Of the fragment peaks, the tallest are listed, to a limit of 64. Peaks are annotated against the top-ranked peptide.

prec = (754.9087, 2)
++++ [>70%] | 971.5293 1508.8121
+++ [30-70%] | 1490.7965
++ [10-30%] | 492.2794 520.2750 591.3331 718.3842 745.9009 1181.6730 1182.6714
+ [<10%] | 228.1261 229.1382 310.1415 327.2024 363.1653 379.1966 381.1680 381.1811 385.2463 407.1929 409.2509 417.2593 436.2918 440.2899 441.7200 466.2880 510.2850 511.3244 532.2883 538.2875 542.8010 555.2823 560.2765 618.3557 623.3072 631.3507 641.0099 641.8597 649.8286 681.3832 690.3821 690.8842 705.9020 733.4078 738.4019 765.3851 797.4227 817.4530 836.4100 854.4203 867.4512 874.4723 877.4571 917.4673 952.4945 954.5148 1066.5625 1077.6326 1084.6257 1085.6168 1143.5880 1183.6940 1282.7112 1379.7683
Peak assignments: y3+ = 417.2593, y4+ = 532.2883, y5+ = 631.3507, y6+ = 718.3842, y7+ = 817.4530, y8+ = 874.4723, y9+ = 971.5293, y10+ = 1084.6257, y10++ = 542.8010, y11+ = 1181.6730, y11++ = 591.3331, y12+ = 1282.7112, y12++ = 641.8597, y13+ = 1379.7683, y13++ = 690.3821, b5+ = 538.2875, y9-NH3+ = 954.5148, y13-H2O++ = 681.3832, b3-H2O+ = 310.1415, b4-H2O+ = 407.1929, b5-H2O+ = 520.2750, parent-H2O++ = 745.9009, parent+ = 1508.8121, y13++ iso1 = 690.8842, y11+ iso1 = 1182.6714
Candidate: EPTPLPGVSVDNKR
Conf.: confident
PTMs: none | Chemical formula: C65H109N19O22 | Matched intensity: 70% | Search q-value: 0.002 | Neutral mass: 1507.803 Da | Peptide ends: one end was not made by the enzyme

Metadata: The specimen is from Caulobacter vibrioides NA1000. Experimental condition: strain: NA1000; material: whole cells. The peptides result from digestion with trypsin. Spectra from timsTOF Pro.